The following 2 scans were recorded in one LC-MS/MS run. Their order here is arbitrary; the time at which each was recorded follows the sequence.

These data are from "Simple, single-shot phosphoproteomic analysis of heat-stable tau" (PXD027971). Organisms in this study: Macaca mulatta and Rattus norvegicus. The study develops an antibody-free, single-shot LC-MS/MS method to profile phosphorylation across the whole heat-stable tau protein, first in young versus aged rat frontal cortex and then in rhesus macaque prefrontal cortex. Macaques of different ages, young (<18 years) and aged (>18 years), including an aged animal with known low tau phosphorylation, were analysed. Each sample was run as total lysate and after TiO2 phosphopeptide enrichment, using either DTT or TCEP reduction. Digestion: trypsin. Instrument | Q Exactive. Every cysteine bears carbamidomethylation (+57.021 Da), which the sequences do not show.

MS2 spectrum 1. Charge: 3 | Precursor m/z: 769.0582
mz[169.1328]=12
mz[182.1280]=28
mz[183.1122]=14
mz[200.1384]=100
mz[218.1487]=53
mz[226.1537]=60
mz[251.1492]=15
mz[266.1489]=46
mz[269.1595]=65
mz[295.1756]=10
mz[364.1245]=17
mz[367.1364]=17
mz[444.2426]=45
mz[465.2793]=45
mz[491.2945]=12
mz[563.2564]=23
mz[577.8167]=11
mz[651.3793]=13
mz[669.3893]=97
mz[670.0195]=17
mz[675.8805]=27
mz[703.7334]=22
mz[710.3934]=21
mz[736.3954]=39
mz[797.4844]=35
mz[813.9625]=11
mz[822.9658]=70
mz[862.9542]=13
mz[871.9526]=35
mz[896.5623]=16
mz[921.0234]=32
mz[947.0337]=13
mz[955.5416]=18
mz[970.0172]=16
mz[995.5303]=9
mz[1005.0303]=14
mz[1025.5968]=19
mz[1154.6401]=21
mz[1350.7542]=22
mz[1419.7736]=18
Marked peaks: 218.1487 is y(2), 444.2426 is y(4), 669.3893 is y(6), 797.4844 is y(7), 1025.5968 is y(9), 1154.6401 is y(10), 577.8167 is y(10)^2, 1350.7542 is y(12), 675.8805 is y(12)^2, 871.9526 is y(15)^2, 970.0172 is y(17)^2, 200.1384 is b(2), 367.1364 is b(3), 563.2564 is b(5), 651.3793 is y(6)-18, 1419.7736 is y(13)-98, 710.3934 is y(13)-98^2, 822.9658 is y(15)-98^2, 862.9542 is y(15)-18^2, 921.0234 is y(17)-98^2, 182.1280 is b(2)-18, 183.1122 is b(2)-17, 269.1595 is b(3)-98, 465.2793 is b(5)-98, 736.3954 is prec-98^3, 226.1537 is PK internal, 364.1245 is S[Phospho]PV internal
Peptide candidates: {"AKS[Phospho]PVPKS[Phospho]PVEEVKPKPEAK": "99%"}
Recorded at 55.1 min

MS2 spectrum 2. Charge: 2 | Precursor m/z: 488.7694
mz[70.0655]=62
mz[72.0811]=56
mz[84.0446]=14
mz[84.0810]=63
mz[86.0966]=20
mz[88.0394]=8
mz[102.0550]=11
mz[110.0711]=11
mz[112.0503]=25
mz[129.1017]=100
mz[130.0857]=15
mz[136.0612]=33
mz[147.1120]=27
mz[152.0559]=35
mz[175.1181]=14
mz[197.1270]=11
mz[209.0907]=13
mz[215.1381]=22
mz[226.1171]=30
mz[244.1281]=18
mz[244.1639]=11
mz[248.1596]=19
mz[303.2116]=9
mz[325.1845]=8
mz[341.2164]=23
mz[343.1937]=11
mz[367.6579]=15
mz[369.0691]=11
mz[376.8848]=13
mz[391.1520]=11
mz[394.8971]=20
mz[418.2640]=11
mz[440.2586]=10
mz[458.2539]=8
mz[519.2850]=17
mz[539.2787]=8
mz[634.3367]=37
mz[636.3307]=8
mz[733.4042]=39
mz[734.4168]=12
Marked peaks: 147.1120 is y(1), 248.1596 is y(2), 418.2640 is y(4), 634.3367 is y(6), 733.4042 is y(7), 244.1281 is b(2), 343.1937 is b(3), 129.1017 is y(1)-18, 130.0857 is y(1)-17, 226.1171 is b(2)-18, 325.1845 is b(3)-18, 88.0394 is a(1), 72.0811 is imm V, 84.0810 is imm K-17, 86.0966 is imm L/I
Peptide candidates: {"DKVTDGITK": "99%"}
Recorded at 40.3 min